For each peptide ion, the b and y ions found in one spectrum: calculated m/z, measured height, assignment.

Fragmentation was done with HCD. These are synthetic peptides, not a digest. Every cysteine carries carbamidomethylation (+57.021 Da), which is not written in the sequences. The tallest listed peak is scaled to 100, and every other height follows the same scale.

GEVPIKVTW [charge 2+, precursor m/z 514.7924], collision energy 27
187.071/55 b_2
205.097/17 y_1
286.140/16 b_3
306.145/8 y_2
372.226/74 y_6²⁺
383.193/1 b_4
421.760/13 y_7²⁺
533.308/9 y_4
646.392/6 y_5
723.440/6 b_7
743.445/100 y_6
824.488/9 b_8
842.513/7 y_7

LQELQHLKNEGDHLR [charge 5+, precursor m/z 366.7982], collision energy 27
175.119/28 y_1
213.135/48 y_3²⁺
242.150/28 b_2
270.648/9 y_4²⁺
288.203/61 y_2
299.159/34 y_5²⁺
323.502/4 y_8³⁺
361.196/24 y_9³⁺
363.680/4 y_6²⁺
371.193/13 b_3
406.883/100 y_10³⁺
420.702/27 y_7²⁺
425.262/61 y_3
449.569/15 y_11³⁺
484.749/45 y_8²⁺
487.264/40 y_12³⁺
530.278/3 y_13³⁺
540.289/18 y_4
541.291/40 y_9²⁺
597.310/48 y_5
609.821/42 y_10²⁺
726.353/22 y_6
840.396/34 y_7
968.491/4 y_8

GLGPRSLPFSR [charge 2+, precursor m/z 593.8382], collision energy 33
171.113/19 b_2
175.119/100 y_1
228.134/9 b_3
262.151/12 y_2
310.182/18 y_5²⁺
341.206/5 b_7²⁺
389.732/21 b_8²⁺
409.219/2 y_3
463.266/4 b_9²⁺
480.275/11 y_8²⁺
481.288/12 b_5
506.272/69 y_4
506.782/5 b_10²⁺
508.785/21 y_9²⁺
565.327/7 y_10²⁺
568.320/12 b_6
619.356/24 y_5
681.404/62 b_7
706.388/47 y_6
778.457/2 b_8
925.525/46 b_9
1012.557/38 b_10

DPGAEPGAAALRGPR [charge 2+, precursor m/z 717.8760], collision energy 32
341.146/1 b_4
470.188/2 b_5
483.286/11 y_10²⁺
611.836/3 y_13²⁺
660.363/100 y_14²⁺
965.564/4 y_10

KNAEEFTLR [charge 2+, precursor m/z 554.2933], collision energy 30
175.119/11 y_1
288.203/7 y_2
314.182/17 b_3
389.251/13 y_3
443.225/13 b_4
536.319/22 y_4
572.267/4 b_5
665.362/31 y_5
719.336/3 b_6
794.404/100 y_6
820.384/1 b_7
865.441/63 y_7
933.468/2 b_8

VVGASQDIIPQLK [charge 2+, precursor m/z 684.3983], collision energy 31
147.113/3 y_1
199.144/20 b_2
256.166/20 b_3
260.197/4 y_2
327.203/4 b_4
388.255/1 y_3
477.785/1 y_8²⁺
485.308/100 y_4
598.392/14 y_5
634.864/4 y_12²⁺
657.320/4 b_7
711.476/7 y_6
770.404/4 b_8
826.503/15 y_7
883.488/3 b_9
954.562/8 y_8
1041.594/17 y_9
1112.631/3 y_10
1169.652/32 y_11

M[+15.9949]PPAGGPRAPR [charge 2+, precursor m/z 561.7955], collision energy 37
175.119/24 y_1
245.095/9 b_2
272.172/12 y_2
343.209/9 y_3
439.751/60 y_9²⁺
488.278/100 y_10²⁺
710.406/9 y_7
781.443/12 y_8
878.495/88 y_9
975.548/7 y_10

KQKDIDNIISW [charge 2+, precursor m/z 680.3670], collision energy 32
205.097/59 y_1
257.161/4 b_2
292.129/100 y_2
364.701/1 b_6²⁺
385.256/4 b_3
405.213/4 y_3
421.722/11 b_7²⁺
478.264/26 b_8²⁺
500.283/5 b_4
534.806/5 b_9²⁺
578.322/4 b_10²⁺
613.367/8 b_5
728.394/9 b_6
842.437/17 b_7
955.521/35 b_8
1068.605/23 b_9
1155.637/5 b_10

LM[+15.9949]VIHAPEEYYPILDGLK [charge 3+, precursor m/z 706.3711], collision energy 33
147.113/6 y_1
261.127/11 b_2
305.673/2 b_5²⁺
317.218/17 y_3
341.191/2 b_6²⁺
360.195/6 b_3
378.237/30 y_7²⁺
432.245/10 y_4
454.239/7 b_8²⁺
459.768/4 y_8²⁺
473.279/2 b_4
518.760/16 b_9²⁺
545.329/20 y_5
600.292/4 b_10²⁺
610.338/9 b_5
658.413/12 y_6
681.375/25 b_6
718.869/1 y_12²⁺
755.466/100 y_7
822.917/2 y_14²⁺
907.471/6 b_8
918.529/15 y_8
928.993/3 y_16²⁺
1002.511/1 y_17²⁺
1036.513/26 b_9
1081.593/6 y_9
1199.577/18 b_10
1210.635/3 y_10
1362.640/3 b_11
1436.731/5 y_12

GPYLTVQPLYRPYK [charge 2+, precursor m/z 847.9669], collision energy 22
155.081/3 b_2
318.145/18 b_3
407.229/14 y_3
431.229/12 b_4
532.277/15 b_5
563.330/15 y_4
631.345/22 b_6
632.856/7 y_10²⁺
689.398/18 y_11²⁺
726.393/5 y_5
759.404/27 b_7
770.930/3 y_12²⁺
774.914/3 b_13²⁺
839.477/39 y_6
936.530/100 y_7
969.540/4 b_9
1064.589/51 y_8
1132.604/9 b_10
1163.657/23 y_9
1264.705/29 y_10
1288.705/13 b_11

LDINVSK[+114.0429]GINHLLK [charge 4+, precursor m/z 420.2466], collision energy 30
147.113/41 y_1
229.118/68 b_2
255.674/3 y_4²⁺
260.197/38 y_2
312.695/5 y_5²⁺
342.202/7 b_3
373.281/17 y_3
375.224/4 y_9³⁺
397.748/20 y_7²⁺
408.247/2 y_10³⁺
456.245/17 b_4
483.956/1 y_12³⁺
510.340/16 y_4
518.817/31 y_8²⁺
527.798/2 b_9²⁺
555.314/8 b_5
562.333/100 y_9²⁺
611.867/61 y_10²⁺
624.383/36 y_5
668.888/67 y_11²⁺
737.467/10 y_6
794.488/87 y_7
1036.626/8 y_8
1123.658/25 y_9

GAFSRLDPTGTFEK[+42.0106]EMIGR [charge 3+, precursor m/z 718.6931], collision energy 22
175.119/11 y_1
232.140/83 y_2
345.224/35 y_3
388.210/18 y_6²⁺
422.719/3 b_8²⁺
452.731/23 y_7²⁺
473.243/10 b_9²⁺
476.265/38 y_4
501.754/10 b_10²⁺
519.267/3 b_5
526.266/47 y_8²⁺
552.278/50 b_11²⁺
576.790/12 y_9²⁺
605.308/77 y_5
625.812/19 b_12²⁺
632.352/11 b_6
690.333/36 b_13²⁺
704.350/53 y_12²⁺
747.378/66 b_7
775.413/100 y_6
839.907/60 b_15²⁺
904.456/77 y_7
905.427/60 b_16²⁺
939.973/12 y_16²⁺
945.479/27 b_9
961.969/40 b_17²⁺
1002.500/16 b_10
1013.507/14 y_17²⁺
1051.524/41 y_8
1103.548/41 b_11
1152.572/9 y_9
1209.593/13 y_10
1250.616/17 b_12
1379.659/13 b_13

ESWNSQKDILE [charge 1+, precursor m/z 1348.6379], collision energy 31
517.204/12 b_4
604.236/15 b_5
617.350/35 y_5
732.295/11 b_6
745.409/12 y_6
832.441/11 y_7
860.390/6 b_7
946.484/8 y_8
975.417/100 b_8
1088.501/55 b_9
1201.585/24 b_10